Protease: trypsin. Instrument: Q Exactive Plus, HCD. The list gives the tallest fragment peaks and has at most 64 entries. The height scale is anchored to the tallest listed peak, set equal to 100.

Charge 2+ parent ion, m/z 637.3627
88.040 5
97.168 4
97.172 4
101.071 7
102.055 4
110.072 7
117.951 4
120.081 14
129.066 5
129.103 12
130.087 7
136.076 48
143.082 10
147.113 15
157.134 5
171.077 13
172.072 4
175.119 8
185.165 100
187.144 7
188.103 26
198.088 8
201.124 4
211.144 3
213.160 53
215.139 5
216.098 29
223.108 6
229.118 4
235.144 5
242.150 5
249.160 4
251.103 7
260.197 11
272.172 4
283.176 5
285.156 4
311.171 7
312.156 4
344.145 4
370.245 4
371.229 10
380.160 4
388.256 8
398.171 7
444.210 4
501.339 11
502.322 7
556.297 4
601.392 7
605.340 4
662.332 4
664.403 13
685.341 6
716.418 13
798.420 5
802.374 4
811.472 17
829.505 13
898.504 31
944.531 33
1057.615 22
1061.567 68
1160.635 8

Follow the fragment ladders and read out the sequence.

The precursor at m/z 637.3627 with charge 2+ has a neutral mass of 1272.711 Da.

We read the y series from the C-terminus, starting from water plus a proton (19.018):
y1 147.113: +128.095 = K
y2 260.197: +113.084 = L/I
y3 388.256: +128.059 = Q
y4 501.339: +113.083 = L/I
y5 664.403: +163.064 = Y
y6 811.472: +147.069 = F
y7 898.504: +87.032 = S
y8 1061.567: +163.063 = Y
y9 1160.635: +99.068 = V
The whole peptide (MH+) lies 113.08 above the last y ion, matching L/I

The matching peptide is IVYSFYLQLK; 1272.712 Da is its calculated mass. The steps do not tell L from I, so the letters chosen there are not shown by the ladders.

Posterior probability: 0.99
Peak assignments: 147.11: y1, 260.20: y2, 388.26: y3, 501.34: y4, 664.40: y5, 811.47: y6, 898.50: y7, 1061.57: y8, 1160.64: y9, 213.16: b2, 129.10: y1-H2O, 130.09: y1-NH3, 370.25: y3-H2O, 371.23: y3-NH3, 185.17: a2, 223.11: int(YS-CO), 242.15: int(LQ), 251.10: int(YS), 380.16: int(YSF-H2O), 398.17: int(YSF), 101.07: immonium Q, 120.08: immonium F, 136.08: immonium Y